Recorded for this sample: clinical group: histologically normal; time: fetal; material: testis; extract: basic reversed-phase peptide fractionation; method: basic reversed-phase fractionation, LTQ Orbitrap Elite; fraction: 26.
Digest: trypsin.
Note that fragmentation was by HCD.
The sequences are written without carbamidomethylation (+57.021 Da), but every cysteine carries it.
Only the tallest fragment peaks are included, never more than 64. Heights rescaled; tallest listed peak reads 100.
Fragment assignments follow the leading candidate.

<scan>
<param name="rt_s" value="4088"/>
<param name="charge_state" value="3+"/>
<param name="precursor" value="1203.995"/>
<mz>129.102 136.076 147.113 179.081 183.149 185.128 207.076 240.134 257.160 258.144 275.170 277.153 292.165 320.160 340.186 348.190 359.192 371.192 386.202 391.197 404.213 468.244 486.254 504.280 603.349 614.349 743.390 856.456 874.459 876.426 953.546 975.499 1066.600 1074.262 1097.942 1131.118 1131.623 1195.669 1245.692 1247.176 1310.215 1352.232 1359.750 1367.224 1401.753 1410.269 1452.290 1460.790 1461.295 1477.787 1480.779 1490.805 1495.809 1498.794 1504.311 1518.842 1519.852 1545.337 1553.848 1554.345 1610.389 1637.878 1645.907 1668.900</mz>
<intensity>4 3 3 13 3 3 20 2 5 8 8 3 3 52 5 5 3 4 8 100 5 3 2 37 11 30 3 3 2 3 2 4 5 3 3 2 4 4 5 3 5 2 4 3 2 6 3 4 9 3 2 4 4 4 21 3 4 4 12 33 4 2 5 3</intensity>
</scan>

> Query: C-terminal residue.
Lysine, written K.

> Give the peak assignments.
147.113 y1; 275.170 y2; 404.213 y3; 614.349 y5; 743.390 y6; 953.546 y16++; 1066.600 y18++; 1131.118 y19++; 1245.692 y21++; 1310.215 y22++; 1359.750 y23++; 1410.269 y24++; 1460.790 y25++; 1504.311 y26++; 1553.848 y27++; 1610.389 y28++; 1645.907 y29++; 207.076 b1; 320.160 b2; 391.197 b3; 504.280 b4; 603.349 b5; 129.102 y1-H2O; 257.160 y2-H2O; 258.144 y2-NH3; 386.202 y3-H2O; 1518.842 y13-NH3; 1401.753 y24-NH3++; 1452.290 y25-NH3++; 1495.809 y26-NH3++; 1545.337 y27-NH3++; 874.459 b8-H2O; 179.081 a1; 292.165 a2; 185.128 internal IA; 340.186 internal LEP; 359.192 internal ETK; 371.192 internal IEQ; 468.244 internal PIEQ; 136.076 imm. Y; 1131.623 y19++ iso1; 1461.295 y25++ iso1; 1519.852 y13-NH3 iso1; 1554.345 y27++ iso1

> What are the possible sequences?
{"[+43.0058]-YIAIVSTTVETKEPEKEIRPALELLEPIEQK": "very high"}

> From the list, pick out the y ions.
y1, y2, y3, y5, y6, y16, y18, y19, y21, y22, y23, y24, y25, y26, y27, y28 and y29.

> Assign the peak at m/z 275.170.
Identity of m/z 275.170: y2 - the last 2 residues (QK), charge 1+.

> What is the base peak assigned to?
The signal at m/z 391.197 is annotated b3: the first 3 residues (YIA), charge 1+.

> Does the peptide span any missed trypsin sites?
Cleavage did not occur after K12 and K16; the total is 2.